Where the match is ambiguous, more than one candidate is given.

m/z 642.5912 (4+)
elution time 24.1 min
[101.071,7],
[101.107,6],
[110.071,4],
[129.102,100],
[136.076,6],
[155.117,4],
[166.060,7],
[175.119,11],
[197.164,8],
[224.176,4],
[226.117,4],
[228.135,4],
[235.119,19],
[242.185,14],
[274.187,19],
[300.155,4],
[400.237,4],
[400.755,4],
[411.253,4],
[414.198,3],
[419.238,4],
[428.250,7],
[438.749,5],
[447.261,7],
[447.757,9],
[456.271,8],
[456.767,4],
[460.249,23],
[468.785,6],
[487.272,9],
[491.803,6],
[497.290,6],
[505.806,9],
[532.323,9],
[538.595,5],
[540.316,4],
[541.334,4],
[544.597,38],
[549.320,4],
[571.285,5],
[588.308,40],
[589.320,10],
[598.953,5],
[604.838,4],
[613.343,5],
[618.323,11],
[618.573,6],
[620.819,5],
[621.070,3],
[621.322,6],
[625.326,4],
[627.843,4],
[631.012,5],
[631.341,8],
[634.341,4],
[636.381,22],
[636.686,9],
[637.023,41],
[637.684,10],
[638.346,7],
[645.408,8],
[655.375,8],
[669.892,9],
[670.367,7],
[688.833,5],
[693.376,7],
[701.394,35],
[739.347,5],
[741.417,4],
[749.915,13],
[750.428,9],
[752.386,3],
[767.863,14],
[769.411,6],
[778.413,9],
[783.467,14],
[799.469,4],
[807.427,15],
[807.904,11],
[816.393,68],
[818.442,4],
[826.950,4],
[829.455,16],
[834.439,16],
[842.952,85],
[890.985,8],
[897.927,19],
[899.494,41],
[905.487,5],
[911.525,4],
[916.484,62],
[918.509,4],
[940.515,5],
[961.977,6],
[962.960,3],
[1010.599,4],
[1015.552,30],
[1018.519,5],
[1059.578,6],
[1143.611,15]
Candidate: PHALLLKYPGTNC[Propionamide]DVETERALR (70%)
Measured neutral mass: 2566.336 Da
Peak labels: y14 2+ at 816.393 | y14 3+ at 544.597 | y15 2+ at 897.927 | b2 at 235.119 | y13 2+ at 767.863 | y21 4+ at 618.323 | y1 at 175.119 | b5 at 532.323 | y20 3+ at 778.413 | y8 2+ at 487.272 | b6 at 645.408 | immonium Y at 136.076 | immonium K at 101.107 | y16 2+ at 961.977 | y21 4+ 13C at 618.573 | b8 2+ at 468.785 | y15 3+ at 598.953 | y11 2+ at 688.833 | y12 2+ at 739.347 | y17 2+ at 1018.519 | b4 at 419.238 | immonium H at 110.071

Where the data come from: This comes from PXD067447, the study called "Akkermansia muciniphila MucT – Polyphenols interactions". Species of origin: Akkermansia muciniphila ATCC BAA-835. Sample details: strain: MucT (ATCC BAA-835); material: cells; medium: basal medium; treatment: vehicle control; time: 21 h. Enzyme used for proteolysis: trypsin. The fragmentation method was HCD, and the measurements were made on Orbitrap Exploris 480.